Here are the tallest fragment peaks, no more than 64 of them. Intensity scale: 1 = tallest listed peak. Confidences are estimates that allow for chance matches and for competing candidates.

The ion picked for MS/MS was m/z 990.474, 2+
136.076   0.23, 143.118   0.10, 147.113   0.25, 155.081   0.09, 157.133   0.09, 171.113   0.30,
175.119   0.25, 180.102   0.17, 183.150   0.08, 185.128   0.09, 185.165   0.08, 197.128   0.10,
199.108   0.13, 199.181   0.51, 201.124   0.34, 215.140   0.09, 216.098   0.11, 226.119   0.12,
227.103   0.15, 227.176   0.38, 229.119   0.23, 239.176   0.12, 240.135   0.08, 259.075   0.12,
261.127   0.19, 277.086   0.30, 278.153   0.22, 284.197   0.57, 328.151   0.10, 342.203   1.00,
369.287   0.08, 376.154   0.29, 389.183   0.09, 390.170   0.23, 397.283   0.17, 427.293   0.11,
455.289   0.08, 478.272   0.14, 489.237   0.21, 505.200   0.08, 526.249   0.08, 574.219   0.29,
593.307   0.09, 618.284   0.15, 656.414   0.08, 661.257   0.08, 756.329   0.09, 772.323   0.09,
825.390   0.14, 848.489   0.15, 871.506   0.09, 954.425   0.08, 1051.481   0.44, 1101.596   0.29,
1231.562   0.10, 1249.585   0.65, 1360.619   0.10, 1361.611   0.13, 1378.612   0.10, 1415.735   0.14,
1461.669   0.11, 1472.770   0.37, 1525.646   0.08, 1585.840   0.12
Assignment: LLDIM[Oxidation]EPTPETMDSLMK 99%
Chemical formula: C84H142N18O30S3 | Calculated monoisotopic mass: 1978.9301 Da | Matched intensity: 51% | Backbone bonds with an ion: 12 of 16 | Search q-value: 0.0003 | Protein: Small ribosomal subunit protein uS10 (rpsJ, A0A0K2G9K4) | Protein positions: 74-90 | Organism: Nitrospira moscoviensis | Measured neutral mass: 1978.933 Da | Order taken from the database: P7-T8, T11-M12, S14-L15
Fragment assignments: y1 = 147.113, a2 = 199.181, b2 = 227.176, y2-NH3 = 261.127, y2 = 278.153, EPT internal = 328.151, b3 = 342.203, DIM[Oxidation] internal = 376.154, IM[Oxidation]E internal = 390.170, a4 = 427.293, b4 = 455.289, y4 = 478.272, LDIM[Oxidation] internal = 489.237, DIM[Oxidation]E internal = 505.200, y9^2 = 526.249, PETMD internal = 574.219, y5 = 593.307, y7 = 825.390, y8 = 954.425, y9 = 1051.481, y11-H2O = 1231.562, y11 = 1249.585, y12-H2O = 1360.619, y12-NH3 = 1361.611, y12 = 1378.612, y13-CH4SO = 1461.669, y13 = 1525.646

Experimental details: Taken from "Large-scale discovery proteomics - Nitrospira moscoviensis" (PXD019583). Sample from Nitrospira moscoviensis. Sample details: strain: M-1; genome: NZ_CP011801.1; material: cells; medium: NOB mineral salts medium with nitrite; setting: membrane bioreactor, steady state; extract: membrane protein fraction (DDM solubilised). Protease used: trypsin. Spectrometer: Q Exactive.